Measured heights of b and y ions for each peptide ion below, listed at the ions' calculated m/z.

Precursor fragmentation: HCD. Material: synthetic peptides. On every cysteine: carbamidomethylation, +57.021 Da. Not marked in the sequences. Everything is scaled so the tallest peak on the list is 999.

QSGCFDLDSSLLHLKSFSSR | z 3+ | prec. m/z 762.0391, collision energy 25
	852.9494=999 y15++
	738.8939=852 y13++
	926.4836=838 y16++
	795.4359=703 y14++
	681.3804=396 y12++
	1035.0096=358 y18++
	216.0979=259 b2
	1078.5256=258 y19++
	273.1194=222 b3
	481.2643=197 y8++
	537.8063=158 y9++
	1006.4990=139 y17++
	711.3784=136 y6
	583.2834=121 y5
	961.5214=117 y8
	824.4625=88 y7
	175.1190=77 y1
	637.8644=74 y11++
	433.1500=61 b4

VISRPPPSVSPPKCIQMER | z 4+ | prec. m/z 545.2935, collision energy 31
	656.0048=999 y17+++
	579.7916=938 y9++
	693.6995=333 y18+++
	623.3076=328 y10++
	531.2651=229 y8++
	1061.5231=181 y8
	213.1598=178 b2
	834.4832=150 b8
	836.3753=128 y6
	716.3578=88 y12++
	861.9370=85 y15++
	764.8842=84 y13++
	277.1765=79 b5++
	456.2929=79 b4
	1158.5758=79 y9
	563.2606=63 y4
	676.3447=59 y5
	325.7029=58 b6++
	813.4105=55 y14++
	435.2020=54 y3
	386.8635=53 y9+++
	933.5516=49 b9
	964.4703=45 y7
	672.8417=35 y11++
	228.6501=32 b4++
	482.7388=24 y7++
	510.2585=19 y13+++
	374.2292=19 b7++

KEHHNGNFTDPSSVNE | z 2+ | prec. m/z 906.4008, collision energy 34
	262.1034=999 y2
	590.7601=838 b10++
	532.2626=745 b4
	395.2037=476 b3
	646.3056=371 b5
	148.0604=367 y1
	533.2466=300 b9++
	632.2886=299 y6
	817.3700=277 b7
	258.1448=244 b2
	482.7228=230 b8++
	703.3270=165 b6

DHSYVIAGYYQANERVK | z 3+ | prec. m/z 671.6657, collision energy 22
	880.9520=999 y15++
	253.0931=364 b2
	837.4359=308 y14++
	755.9042=173 y13++
	706.3701=148 y12++
	340.1252=93 b3
	1006.4629=69 b9
	716.4050=66 y6
	602.2569=63 b5
	504.2671=58 y8++
	843.3995=57 b8
	614.3094=56 y10++
	844.4636=55 y7
	649.8280=53 y11++
	645.3679=44 y5
	1007.5269=36 y8
	715.3409=36 b6
	786.3781=35 b7
	503.1885=28 b4
	684.8146=26 b12++
	402.2823=24 y3
	933.9421=23 b16++
	503.7351=16 b9++
	585.2667=15 b10++
	1169.5262=14 b10
	147.1128=13 y1
	422.7354=13 y7++
	1227.6117=12 y10
	884.4079=10 b15++
	585.7988=10 y9++

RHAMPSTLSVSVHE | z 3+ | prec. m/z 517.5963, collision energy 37
	285.1194=999 y2
	496.2449=987 b4
	365.2044=380 b3
	657.3203=254 y6
	471.2198=210 y4
	781.3774=177 b7
	570.2882=110 y5
	384.1878=94 y3
	680.3297=82 b6
	294.1673=78 b2
	248.6261=64 b4++
	183.1059=53 b3++
	770.4043=46 y7
	297.1525=24 b5++
	340.6685=17 b6++
	958.4840=16 y9
	871.4520=15 y8
	148.0604=9 y1
	147.5873=9 b2++

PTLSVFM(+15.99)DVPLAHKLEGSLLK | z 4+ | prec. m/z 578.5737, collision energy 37
	653.3981=999 y12++
	147.1128=347 y1
	645.3607=308 b6
	887.5560=284 y8
	759.4611=259 y7
	548.3297=254 y10++
	260.1969=244 y2
	512.8111=239 y9++
	498.2922=205 b5
	907.4230=202 b8
	646.3770=200 y6
	399.2238=194 b4
	1024.6150=171 y9
	435.9345=164 y12+++
	199.1077=146 b2
	604.8717=142 y11++
	187.1441=131 y3++
	312.1918=119 b3
	1095.6521=118 y10
	517.3344=102 y5
	1305.7889=83 y12
	444.2816=47 y8++
	460.3130=44 y4